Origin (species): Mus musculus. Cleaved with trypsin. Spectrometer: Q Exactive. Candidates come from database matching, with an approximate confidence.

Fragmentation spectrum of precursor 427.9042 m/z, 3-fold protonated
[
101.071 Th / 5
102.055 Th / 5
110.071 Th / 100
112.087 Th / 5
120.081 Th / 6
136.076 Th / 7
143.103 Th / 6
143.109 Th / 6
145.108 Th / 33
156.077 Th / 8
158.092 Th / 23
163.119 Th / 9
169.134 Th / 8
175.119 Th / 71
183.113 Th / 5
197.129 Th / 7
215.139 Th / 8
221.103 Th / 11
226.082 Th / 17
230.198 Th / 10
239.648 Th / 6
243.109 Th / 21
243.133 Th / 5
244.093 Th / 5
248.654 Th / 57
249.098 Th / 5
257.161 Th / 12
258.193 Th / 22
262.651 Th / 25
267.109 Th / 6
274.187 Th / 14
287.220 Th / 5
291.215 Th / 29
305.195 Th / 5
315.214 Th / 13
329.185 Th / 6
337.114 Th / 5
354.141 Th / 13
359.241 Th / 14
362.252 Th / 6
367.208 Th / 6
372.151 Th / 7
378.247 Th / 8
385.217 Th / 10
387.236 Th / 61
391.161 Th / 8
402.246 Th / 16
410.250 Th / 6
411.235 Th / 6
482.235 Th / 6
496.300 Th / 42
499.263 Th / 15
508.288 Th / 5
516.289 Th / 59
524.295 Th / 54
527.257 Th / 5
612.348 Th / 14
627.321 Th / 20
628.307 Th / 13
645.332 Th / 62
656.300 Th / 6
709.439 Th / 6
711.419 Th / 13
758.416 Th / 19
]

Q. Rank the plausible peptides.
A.
* (+144.10)-LEHLENQVR	99%

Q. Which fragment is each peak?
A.
101.071 → immonium Q
102.055 → immonium E
110.071 → immonium H
112.087 → immonium R-NH3
145.108 → whole tag
158.092 → y1-NH3+
175.119 → y1+
215.139 → LE-CO internal
226.082 → EN-H2O internal
230.198 → a1+
243.109 → NQ internal
243.133 → LE internal
244.093 → EN internal
249.098 → EH-H2O internal
257.161 → y2-NH3+
258.193 → b1+
262.651 → b3++
267.109 → EH internal
274.187 → y2+
354.141 → ENQ-H2O internal
359.241 → a2+
372.151 → ENQ internal
385.217 → y3-NH3+
387.236 → b2+
402.246 → y3+
496.300 → a3+
499.263 → y4-NH3+
516.289 → y4+
524.295 → b3+
627.321 → y5-H2O+
628.307 → y5-NH3+
645.332 → y5+
758.416 → y6+